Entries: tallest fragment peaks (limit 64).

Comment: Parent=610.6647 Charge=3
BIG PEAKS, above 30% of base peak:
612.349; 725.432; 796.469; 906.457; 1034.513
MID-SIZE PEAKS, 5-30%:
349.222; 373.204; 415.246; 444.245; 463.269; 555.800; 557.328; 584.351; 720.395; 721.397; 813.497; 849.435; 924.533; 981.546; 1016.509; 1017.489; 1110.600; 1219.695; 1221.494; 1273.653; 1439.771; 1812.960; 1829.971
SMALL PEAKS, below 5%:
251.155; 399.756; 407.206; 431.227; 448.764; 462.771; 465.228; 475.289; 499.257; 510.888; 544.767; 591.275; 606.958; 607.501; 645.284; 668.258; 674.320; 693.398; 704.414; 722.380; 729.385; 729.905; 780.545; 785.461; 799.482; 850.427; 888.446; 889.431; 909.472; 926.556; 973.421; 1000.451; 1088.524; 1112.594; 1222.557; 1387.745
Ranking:
- HIFK[hydroxyisobutyryl]LAQGEYIAPEK (0.90)
Modifications: hydroxyisobutyrylation on K4; Monoisotopic mass: 1828.9723 Da; Precursor mass error: -0.0 ppm; Share of listed intensity explained: 76%; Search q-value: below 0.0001; From protein: Long-chain-fatty-acid--CoA ligase 1 (Acsl1, P41216); Taxon: Mus musculus; Measured neutral mass: 1828.972 Da
Peaks accounted for:
* 373.204 = y3
* 444.245 = y4
* 462.771 = b7++
* 475.289 = IFK[hydroxyisobutyryl] internal
* 544.767 = y10-NH3++
* 555.800 = b9++
* 557.328 = y5
* 584.351 = a4
* 612.349 = b4
* 720.395 = y6
* 725.432 = b5
* 729.385 = b12++
* 796.469 = b6
* 849.435 = y7
* 888.446 = y8-H2O
* 889.431 = y8-NH3
* 906.457 = y8
* 924.533 = b7
* 981.546 = b8
* 1016.509 = y9-H2O
* 1017.489 = y9-NH3
* 1034.513 = y9
* 1088.524 = y10-NH3
* 1110.600 = b9
* 1273.653 = b10
* 1439.771 = b12-H2O
* 1829.971 = parent

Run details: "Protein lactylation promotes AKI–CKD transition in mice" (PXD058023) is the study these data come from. Source organism: Mus musculus. The sample: material: kidney. The protein sample was treated with trypsin for digestion. Recorded on timsTOF Pro. Charge deconvolution was applied to those fragments whose charge was readable.